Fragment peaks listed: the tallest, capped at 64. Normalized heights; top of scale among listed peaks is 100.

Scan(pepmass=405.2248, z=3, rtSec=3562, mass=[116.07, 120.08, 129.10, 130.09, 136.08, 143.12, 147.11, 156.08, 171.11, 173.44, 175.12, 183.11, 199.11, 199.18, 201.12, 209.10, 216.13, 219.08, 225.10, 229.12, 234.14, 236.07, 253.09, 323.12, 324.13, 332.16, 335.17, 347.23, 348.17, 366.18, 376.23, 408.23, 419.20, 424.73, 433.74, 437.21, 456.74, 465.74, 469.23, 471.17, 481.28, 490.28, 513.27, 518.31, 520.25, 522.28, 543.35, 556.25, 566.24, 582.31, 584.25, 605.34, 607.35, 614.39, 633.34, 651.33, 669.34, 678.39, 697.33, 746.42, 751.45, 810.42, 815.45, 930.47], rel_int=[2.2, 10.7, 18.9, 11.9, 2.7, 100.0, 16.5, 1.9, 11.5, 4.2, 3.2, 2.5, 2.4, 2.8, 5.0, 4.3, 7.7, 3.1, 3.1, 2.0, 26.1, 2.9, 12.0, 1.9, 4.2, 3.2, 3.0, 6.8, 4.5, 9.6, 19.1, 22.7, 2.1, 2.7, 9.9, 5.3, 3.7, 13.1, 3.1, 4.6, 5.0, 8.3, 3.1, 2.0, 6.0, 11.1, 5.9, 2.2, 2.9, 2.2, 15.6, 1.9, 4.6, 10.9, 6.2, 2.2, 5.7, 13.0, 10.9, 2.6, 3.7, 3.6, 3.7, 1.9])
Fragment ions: y1-H2O = 129.10, y1-NH3 = 130.09, a2 = 143.12, y1 = 147.11, b2 = 171.11, int LS-H2O = 183.11, int LS = 201.12, int HA = 209.10, y2-H2O = 216.13, int AM[Oxidation] = 219.08, int DH-CO = 225.10, int LD = 229.12, y2 = 234.14, int DH = 253.09, int DHA = 324.13, int AM[Oxidation]I = 332.16, y3 = 347.23, int LDH = 366.18, y7-CH4SO++ = 376.23, y7++ = 408.23, y8-CH4SO++ = 433.74, int LDHA = 437.21, y8-H2O++ = 456.74, y8++ = 465.74, int HAM[Oxidation]I = 469.23, int DHAM[Oxidation] = 471.17, y9-CH4SO++ = 490.28, y9-H2O++ = 513.27, y9++ = 522.28, y5-CH4SO = 543.35, y5 = 607.35, y6-CH4SO = 614.39, y6 = 678.39, y7-CH4SO = 751.45, y7 = 815.45, y8 = 930.47
Proposed sequence: GLLDHAM[Oxidation]ILSK (99%)
Modifications: oxidation on M7; Molecular formula: C53H92N14O16S; Calculated monoisotopic mass: 1212.6536 Da; Precursor error: -0.9 ppm; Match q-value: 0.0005; Protein's organism: Mus musculus; Stretches of unproven order: G1-L2, M7-I8

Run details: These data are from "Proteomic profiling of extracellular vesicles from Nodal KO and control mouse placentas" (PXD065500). organism=Mus musculus. Conditions of this sample: material: placental extracellular vesicles; time: embryonic day 10.5; extract: size exclusion chromatography EVs, gel band. Peptides were generated by digestion with trypsin. Instrument used: Orbitrap Fusion.